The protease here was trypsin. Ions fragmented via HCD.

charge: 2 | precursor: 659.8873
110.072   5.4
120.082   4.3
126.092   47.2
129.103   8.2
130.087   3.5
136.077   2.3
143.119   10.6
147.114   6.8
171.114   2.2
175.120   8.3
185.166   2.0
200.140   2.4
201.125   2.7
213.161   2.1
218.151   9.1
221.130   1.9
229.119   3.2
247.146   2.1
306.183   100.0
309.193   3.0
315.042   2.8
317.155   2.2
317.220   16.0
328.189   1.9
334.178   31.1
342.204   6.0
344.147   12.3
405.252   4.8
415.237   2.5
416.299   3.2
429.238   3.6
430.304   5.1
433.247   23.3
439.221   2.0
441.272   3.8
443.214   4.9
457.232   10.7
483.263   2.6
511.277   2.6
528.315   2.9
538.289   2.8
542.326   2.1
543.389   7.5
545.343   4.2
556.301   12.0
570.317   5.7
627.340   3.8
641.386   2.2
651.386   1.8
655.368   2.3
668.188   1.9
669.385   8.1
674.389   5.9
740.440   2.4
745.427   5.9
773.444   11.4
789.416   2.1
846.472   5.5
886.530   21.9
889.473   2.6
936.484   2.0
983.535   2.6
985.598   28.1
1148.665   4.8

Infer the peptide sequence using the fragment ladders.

Precursor at m/z 659.8873 and 2+, hence neutral mass 1317.760 Da.

The y ions, taken from the C-terminus, build up from water plus a proton (19.018):
y1 147.114: +128.096 = K
y2 218.151: +71.037 = A
y3 317.220: +99.069 = V
y4 430.304: +113.084 = L/I
y5 543.389: +113.085 = L/I
y7 773.444: +230.055 = possibly D + D
y8 886.530: +113.086 = L/I
y9 985.598: +99.068 = V
y10 1148.665: +163.067 = Y
From the last y ion to the whole peptide (MH+): 170.10 = a gap that may be A + V, or G + L/I (this step gives no order)

Stepping through the b ions from the N-terminus, beginning from a proton (1.007):
b ion 171.114: +170.107 = a gap that may be A + V, or G + L/I (this step gives no order)
b ion 334.178: +163.064 = Y
b ion 433.247: +99.069 = V
b ion 889.473: +456.226 = an unassigned stretch

Together the steps give [170.107]YVL[230.055]LLVAK, with each open stretch written as its mass. L is written for L/I.

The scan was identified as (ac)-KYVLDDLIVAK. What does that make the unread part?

170.107 Da is (ac)-K, whose residues add up to 170.106.
230.055 Da is DD, whose residues add up to 230.054.
The peptide's calculated mass is 1317.754 Da.

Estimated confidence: 98%
What each peak is:
mz,ion
147.114,y1
218.151,y2
317.220,y3
430.304,y4
543.389,y5
773.444,y7
886.530,y8
985.598,y9
1148.665,y10
171.114,b1
334.178,b2
433.247,b3
889.473,b7
129.103,y1-H2O
130.087,y1-NH3
200.140,y2-H2O
201.125,y2-NH3
641.386,y6-NH3
317.155,b2-NH3
415.237,b3-H2O
143.119,a1
306.183,a2
405.252,a3
185.166,VL-CO internal
213.161,VL internal
229.119,LD internal
328.189,VLD internal
342.204,DLI internal
344.147,LDD internal
441.272,DLIV internal
443.214,VLDD internal
457.232,LDDL internal
136.077,immonium Y